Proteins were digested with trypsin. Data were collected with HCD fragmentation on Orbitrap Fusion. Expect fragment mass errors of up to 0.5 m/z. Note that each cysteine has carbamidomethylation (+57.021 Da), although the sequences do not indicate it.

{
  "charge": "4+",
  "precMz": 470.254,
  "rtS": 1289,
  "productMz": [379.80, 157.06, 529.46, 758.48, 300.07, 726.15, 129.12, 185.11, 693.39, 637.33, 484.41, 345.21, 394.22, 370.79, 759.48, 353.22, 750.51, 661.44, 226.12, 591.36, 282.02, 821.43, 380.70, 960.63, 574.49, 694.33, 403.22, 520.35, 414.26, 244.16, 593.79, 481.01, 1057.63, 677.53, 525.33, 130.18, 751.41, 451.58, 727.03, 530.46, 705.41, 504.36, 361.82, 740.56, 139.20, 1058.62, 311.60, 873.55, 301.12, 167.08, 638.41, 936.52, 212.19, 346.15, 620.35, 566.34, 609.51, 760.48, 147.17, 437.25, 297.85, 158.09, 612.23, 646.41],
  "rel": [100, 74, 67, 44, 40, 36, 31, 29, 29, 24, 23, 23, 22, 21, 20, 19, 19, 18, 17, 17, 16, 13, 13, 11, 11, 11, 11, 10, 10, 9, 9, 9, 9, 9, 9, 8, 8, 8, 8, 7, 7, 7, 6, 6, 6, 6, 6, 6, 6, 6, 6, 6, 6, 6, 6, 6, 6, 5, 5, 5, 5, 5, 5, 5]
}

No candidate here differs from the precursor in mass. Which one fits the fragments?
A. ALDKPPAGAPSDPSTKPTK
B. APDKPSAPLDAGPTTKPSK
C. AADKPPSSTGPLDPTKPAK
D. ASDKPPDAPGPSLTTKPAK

Answer: A

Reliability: 98%
Annotation: y1-H2O 129.12, y1 147.17, a2 157.06, b2-H2O 167.08, b2 185.11, b3 300.07, y3 345.21, y10^3+ 353.22, y7^2+ 379.80, y8^2+ 437.25, y9^2+ 481.01, y15^3+ 484.41, y10-H2O^2+ 520.35, b5 525.33, y10^2+ 529.46, y5 574.49, y12^2+ 593.79, b13^2+ 609.51, y6 661.44, y14^2+ 677.53, b7 693.39, b7 isotope 694.33, y15^2+ 726.15, b8 750.51, b8 isotope 751.41, y7 758.48, y7 isotope 759.48, b9 821.43, y8 873.55, y9 960.63, y10 1057.63, y10 isotope 1058.62